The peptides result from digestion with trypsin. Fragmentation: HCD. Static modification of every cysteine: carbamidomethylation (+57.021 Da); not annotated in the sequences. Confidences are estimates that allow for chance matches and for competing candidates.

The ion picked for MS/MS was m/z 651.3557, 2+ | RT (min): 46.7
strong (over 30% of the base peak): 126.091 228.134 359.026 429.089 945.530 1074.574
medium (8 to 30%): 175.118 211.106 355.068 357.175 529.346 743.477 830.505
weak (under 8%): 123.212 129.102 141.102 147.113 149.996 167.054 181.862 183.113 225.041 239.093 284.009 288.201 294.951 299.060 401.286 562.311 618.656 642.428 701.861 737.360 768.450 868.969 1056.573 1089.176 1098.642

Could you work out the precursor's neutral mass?
The m/z less the proton mass (1.00728), all multiplied by 2, is 1300.697 Da.

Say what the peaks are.
175.12  y1
211.11  b2-17
228.13  b2
288.20  y2
357.18  b3
401.29  y3
529.35  y4
642.43  y5
743.48  y6
830.51  y7
945.53  y8
1056.57  y9-18
1074.57  y9

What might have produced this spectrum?
[Acetyl]-GKEDSTLQLLR
Certainty: 0.99